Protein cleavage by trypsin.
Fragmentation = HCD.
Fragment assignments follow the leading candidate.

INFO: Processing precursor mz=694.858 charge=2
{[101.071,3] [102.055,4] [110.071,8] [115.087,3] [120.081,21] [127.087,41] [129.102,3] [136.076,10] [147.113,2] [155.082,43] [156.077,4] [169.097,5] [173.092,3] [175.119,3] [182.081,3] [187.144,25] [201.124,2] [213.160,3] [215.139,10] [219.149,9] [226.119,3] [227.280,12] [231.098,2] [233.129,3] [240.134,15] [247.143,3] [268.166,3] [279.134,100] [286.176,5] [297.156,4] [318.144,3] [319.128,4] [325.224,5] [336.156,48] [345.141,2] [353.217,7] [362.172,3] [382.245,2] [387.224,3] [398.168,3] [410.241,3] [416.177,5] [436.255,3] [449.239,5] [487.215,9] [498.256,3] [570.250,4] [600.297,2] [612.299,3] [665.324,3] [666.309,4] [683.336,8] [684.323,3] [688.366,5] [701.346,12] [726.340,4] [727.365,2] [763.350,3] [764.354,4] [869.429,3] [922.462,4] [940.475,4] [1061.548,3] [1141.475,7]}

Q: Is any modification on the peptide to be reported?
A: Modifications to report: none.

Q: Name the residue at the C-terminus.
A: Y, that is, tyrosine.

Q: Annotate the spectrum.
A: y1 182.081 | y2 279.134 | y3 336.156 | y4 449.239 | y7 688.366 | b2 215.139 | b3 286.176 | b4 387.224 | b7 701.346 | b9 869.429 | b10 940.475 | y3-H2O 318.144 | b3-H2O 268.166 | b5-H2O 498.256 | b6-H2O 612.299 | b7-H2O 683.336 | b7-NH3 684.323 | b10-H2O 922.462 | a2 187.144 | GP-CO internal 127.087 | GP internal 155.082 | AP internal 169.097 | AT internal 173.092 | TE internal 231.098 | APA internal 240.134 | TEN internal 345.141 | PAAI internal 353.217 | PAAIG internal 410.241 | ATEN internal 416.177 | Imm-E 102.055 | Imm-Y 136.076

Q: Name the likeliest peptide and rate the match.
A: TIATENAPAAIGPY
Confidence: 99%

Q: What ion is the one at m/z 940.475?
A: m/z 940.475, ion b10, the first 10 residues (TIATENAPAA), charge 1+.